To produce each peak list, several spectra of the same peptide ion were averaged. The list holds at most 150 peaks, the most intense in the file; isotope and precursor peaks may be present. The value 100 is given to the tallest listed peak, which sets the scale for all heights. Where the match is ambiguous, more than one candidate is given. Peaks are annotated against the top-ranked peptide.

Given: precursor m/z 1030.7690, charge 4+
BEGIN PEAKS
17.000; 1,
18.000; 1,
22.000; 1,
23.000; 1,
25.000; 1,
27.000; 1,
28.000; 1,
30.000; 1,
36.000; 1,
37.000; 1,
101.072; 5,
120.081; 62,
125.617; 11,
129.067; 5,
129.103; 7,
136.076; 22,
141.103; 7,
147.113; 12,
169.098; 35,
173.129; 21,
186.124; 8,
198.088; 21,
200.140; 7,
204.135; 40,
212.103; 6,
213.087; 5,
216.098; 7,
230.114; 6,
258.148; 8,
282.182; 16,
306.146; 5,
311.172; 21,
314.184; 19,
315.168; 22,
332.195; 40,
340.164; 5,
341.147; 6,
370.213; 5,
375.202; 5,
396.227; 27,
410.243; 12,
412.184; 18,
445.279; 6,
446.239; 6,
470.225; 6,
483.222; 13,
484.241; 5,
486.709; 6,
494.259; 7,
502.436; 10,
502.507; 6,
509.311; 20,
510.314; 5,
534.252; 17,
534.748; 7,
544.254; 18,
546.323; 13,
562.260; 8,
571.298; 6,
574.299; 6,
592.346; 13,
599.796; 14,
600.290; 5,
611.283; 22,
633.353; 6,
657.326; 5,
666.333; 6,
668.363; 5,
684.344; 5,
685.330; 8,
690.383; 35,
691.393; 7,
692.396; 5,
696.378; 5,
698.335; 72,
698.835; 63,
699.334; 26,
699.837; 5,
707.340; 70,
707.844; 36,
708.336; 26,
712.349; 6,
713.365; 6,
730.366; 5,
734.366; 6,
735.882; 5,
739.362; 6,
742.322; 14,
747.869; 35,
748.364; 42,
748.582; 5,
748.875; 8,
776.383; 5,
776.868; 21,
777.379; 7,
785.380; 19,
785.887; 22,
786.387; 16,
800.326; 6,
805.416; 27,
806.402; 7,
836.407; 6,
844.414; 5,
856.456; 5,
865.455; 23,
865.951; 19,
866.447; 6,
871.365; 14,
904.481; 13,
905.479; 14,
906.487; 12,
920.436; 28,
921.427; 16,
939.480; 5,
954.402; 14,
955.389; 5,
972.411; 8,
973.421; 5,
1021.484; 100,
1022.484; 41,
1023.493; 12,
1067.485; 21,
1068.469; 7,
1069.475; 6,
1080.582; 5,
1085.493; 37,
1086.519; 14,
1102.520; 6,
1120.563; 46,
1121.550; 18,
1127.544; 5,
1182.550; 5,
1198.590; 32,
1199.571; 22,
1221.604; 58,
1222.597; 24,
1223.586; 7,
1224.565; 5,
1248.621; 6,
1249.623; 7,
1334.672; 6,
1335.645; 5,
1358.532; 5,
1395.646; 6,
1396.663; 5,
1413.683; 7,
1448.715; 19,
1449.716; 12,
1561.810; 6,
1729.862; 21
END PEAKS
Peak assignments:
y1: 147.113
y2: 204.135
y3: 332.195
y4: 445.279
y5: 546.323
y6: 633.353
y7: 690.383
y8: 805.416
y9: 920.436
y10: 1021.484
y11: 1120.563
y12: 1221.604
y13: 1334.672
y14: 1448.715
y15: 1561.810
y17^2: 865.455
b2: 169.098
b4: 412.184
b5: 483.222
b6: 611.283
b7: 742.322
b8: 871.365
b9: 972.411
b10: 1085.493
b11: 1198.590
b13: 1413.683
y1-H2O: 129.103
y2-H2O: 186.124
y3-H2O: 314.184
y3-NH3: 315.168
y17-H2O^2: 856.456
b9-H2O: 954.402
b9-NH3: 955.389
b10-H2O: 1067.485
b10-NH3: 1068.469
b13-H2O: 1395.646
a2: 141.103
int(GA): 129.067
int(NT-H2O): 198.088
int(PN): 212.103
int(NT): 216.098
int(QT): 230.114
int(TVG): 258.148
int(PAI): 282.182
int(TGF): 306.146
int(PNE): 341.147
int(IGAQ): 370.213
int(GFIG): 375.202
int(PAIN): 396.227
int(PAINL): 509.311
imm(Q): 101.072
imm(F): 120.081
int(PAINL) iso1: 510.314
y7 iso1: 691.393
y7 iso2: 692.396
y17^2 iso1: 865.951
y17^2 iso2: 866.447
y9 iso1: 921.427
b9 iso1: 973.421
y10 iso1: 1022.484
y10 iso2: 1023.493
b10-NH3 iso1: 1069.475
y11 iso1: 1121.550
y12 iso1: 1222.597
y12 iso2: 1223.586
b13-H2O iso1: 1396.663
y14 iso1: 1449.716
Peptide: APNEAQMETLLNTVGFIGAQTGFPAINLTVTDDGSTIQGK
How sure: 0.99
Elemental formula: C179H287N47O62S
Calculated mass: 4119.0470 Da
Explained intensity: 55%
From protein: Cyclic di-GMP-binding protein (bcsB, P37652)
Protein positions: 558-597
Organism: Escherichia coli
Residues whose order the peaks leave open: A1-P2, N3-E4, N12-T13, V14-F23, P24-A25

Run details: Sample origin: Escherichia coli. Precursors were fragmented using HCD.